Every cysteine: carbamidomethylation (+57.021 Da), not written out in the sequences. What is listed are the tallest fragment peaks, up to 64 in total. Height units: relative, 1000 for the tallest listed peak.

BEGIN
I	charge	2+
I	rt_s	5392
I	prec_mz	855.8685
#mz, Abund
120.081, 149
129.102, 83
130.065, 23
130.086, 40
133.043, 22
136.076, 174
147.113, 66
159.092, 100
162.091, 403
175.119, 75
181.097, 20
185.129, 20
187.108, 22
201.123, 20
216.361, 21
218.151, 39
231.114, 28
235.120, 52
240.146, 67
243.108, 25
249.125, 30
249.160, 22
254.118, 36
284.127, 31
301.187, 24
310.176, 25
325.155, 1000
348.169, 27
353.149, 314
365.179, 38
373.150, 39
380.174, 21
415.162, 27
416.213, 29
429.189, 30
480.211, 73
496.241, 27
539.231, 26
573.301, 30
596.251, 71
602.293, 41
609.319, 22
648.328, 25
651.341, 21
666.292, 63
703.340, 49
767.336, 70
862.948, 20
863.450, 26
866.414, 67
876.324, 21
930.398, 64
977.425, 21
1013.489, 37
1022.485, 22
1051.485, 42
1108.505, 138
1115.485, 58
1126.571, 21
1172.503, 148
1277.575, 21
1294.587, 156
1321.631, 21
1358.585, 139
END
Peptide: [Delta:H(2)C(2)]-YYWGGQYTWDM[Oxidation]AK
Assignment confidence: fairly confident, 85%
Could also be: none in contention
PTMs: an acetaldehyde adduct on the N-terminus and oxidation on M11 | Calculated mass: 1709.7184 Da | Explained intensity: 74% | Source protein: Fibrinogen beta chain (FGB, P02675) | Location: 446-458 | Stretches of unproven order: Y1-Y2, G5-Q6, D10-M11
Fragment matches: a_2 325.155 | a_1 162.091 | b_2 353.149 | Imm-Y 136.076 | y_11-CH4SO 1294.587 | y_10 1172.503 | y_11 1358.585 | y_10-CH4SO 1108.505 | Imm-W 159.092 | y_1-H2O 129.102 | y_4 480.211 | b_4 596.251 | y_6 767.336 | y_1 147.113 | y_7 930.398 | y_5 666.292 | y_9 1115.485 | y_6-CH4SO 703.340 | y_9-CH4SO 1051.485 | y_5-CH4SO 602.293 | y_1-NH3 130.086 | y_2 218.151 | internal WGGQ 429.189 | y_4-CH4SO 416.213 | b_3 539.231 | internal GGQ 243.108 | y_3-CH4SO 301.187 | y_2-NH3 201.123

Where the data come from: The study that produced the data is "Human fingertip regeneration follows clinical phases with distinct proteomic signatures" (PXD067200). The sample is from Homo sapiens. Peptides were produced with trypsin as the protease. Note that the instrument was Q Exactive HF.